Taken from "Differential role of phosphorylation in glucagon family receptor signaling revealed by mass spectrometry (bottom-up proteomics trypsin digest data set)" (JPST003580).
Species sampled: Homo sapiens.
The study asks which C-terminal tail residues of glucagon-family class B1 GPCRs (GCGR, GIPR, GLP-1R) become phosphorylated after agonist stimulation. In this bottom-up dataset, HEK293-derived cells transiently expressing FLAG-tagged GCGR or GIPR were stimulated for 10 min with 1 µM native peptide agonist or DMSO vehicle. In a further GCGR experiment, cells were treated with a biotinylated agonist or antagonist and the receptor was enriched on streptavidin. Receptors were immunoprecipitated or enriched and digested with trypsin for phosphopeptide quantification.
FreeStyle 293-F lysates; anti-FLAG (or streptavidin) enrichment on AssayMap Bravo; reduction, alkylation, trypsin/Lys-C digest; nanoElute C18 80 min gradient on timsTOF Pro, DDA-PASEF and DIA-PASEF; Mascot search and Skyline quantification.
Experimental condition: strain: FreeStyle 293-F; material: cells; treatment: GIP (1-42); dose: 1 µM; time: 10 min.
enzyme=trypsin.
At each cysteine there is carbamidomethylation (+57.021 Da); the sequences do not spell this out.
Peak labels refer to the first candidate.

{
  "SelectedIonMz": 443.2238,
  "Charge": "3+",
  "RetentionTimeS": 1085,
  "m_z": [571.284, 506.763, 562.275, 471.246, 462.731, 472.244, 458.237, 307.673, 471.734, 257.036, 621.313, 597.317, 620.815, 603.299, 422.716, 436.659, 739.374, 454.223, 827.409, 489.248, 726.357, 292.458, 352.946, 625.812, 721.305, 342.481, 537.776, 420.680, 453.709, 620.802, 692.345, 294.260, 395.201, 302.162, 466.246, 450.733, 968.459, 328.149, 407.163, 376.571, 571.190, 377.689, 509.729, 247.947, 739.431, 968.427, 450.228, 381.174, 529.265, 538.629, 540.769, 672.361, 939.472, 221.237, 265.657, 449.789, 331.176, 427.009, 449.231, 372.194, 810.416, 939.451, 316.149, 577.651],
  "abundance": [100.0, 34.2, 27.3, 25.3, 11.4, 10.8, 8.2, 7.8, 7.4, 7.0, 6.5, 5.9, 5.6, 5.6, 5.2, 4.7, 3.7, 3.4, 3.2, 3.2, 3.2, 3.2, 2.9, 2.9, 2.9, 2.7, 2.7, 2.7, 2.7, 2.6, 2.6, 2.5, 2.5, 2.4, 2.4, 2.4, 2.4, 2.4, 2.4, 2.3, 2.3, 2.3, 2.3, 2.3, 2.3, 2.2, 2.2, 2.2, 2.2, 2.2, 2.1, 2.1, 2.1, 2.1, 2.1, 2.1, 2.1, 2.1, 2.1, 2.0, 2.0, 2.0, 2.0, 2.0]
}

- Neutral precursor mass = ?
  Taking the proton mass 1.00728 off the m/z and then multiplying by 3 gives 1326.650 Da.

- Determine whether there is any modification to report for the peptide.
  The answer is no.

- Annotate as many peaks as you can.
  y10²⁺ (571.284), y9²⁺ (506.763), y10-H2O²⁺ (562.275), y8²⁺ (471.246), y8-NH3²⁺ (462.731), y4 (458.237), y5²⁺ (307.673), y11²⁺+i (621.313), y5-NH3 (597.317), y11²⁺ (620.815), y7²⁺ (422.716), y7-NH3 (827.409), y6-NH3 (726.357), int PTE (328.149), y6²⁺ (372.194), b3 (316.149)

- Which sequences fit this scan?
  * SVEAPTERPGER	secure, 99%

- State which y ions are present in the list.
  y4, y5, y6, y7, y8, y9, y10 and y11.

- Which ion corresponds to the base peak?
  The ion at m/z 571.284 is y10²⁺, corresponding to the last 10 residues (EAPTERPGER), charge 2+.

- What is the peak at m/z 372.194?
  Ion y6²⁺ is the peak at m/z 372.194: the last 6 residues (ERPGER), charge 2+.

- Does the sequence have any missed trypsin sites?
  Zero missed sites.